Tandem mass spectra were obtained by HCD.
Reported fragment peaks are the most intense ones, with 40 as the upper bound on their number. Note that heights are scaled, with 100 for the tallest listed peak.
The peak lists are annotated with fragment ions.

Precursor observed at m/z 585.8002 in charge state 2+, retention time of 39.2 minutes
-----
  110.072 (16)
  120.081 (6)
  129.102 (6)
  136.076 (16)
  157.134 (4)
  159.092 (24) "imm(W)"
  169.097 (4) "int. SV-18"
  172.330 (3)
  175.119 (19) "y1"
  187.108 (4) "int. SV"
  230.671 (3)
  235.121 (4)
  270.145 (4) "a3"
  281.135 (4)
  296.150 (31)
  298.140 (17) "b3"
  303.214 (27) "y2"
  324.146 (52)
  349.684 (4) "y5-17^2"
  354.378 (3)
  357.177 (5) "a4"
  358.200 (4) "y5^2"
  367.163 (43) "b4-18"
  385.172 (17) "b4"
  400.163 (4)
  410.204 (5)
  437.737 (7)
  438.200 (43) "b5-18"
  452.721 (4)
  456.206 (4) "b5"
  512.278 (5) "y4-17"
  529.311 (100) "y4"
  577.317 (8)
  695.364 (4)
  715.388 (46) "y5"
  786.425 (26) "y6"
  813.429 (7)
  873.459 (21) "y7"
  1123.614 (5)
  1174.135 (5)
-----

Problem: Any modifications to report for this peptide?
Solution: Yes, cyclisation to pyroglutamate on the N-terminus.

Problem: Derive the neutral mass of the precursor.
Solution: Neutral mass = 2 × (m/z − 1.00728) = 1169.586 Da.

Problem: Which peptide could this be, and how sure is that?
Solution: [Gln->pyro-Glu]-QSVSAWPEKR
Posterior probability: 0.99

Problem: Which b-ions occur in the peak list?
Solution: b3, b4 and b5.

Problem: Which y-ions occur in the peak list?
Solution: y1, y2, y4, y5, y6 and y7.

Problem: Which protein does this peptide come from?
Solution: Cytosolic non-specific dipeptidase (CNDP2, Q96KP4), residues 29 to 38.

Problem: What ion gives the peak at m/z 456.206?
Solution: The ion observed at m/z 456.206 is b5. It represents the first 5 residues (QSVSA), charge 1+.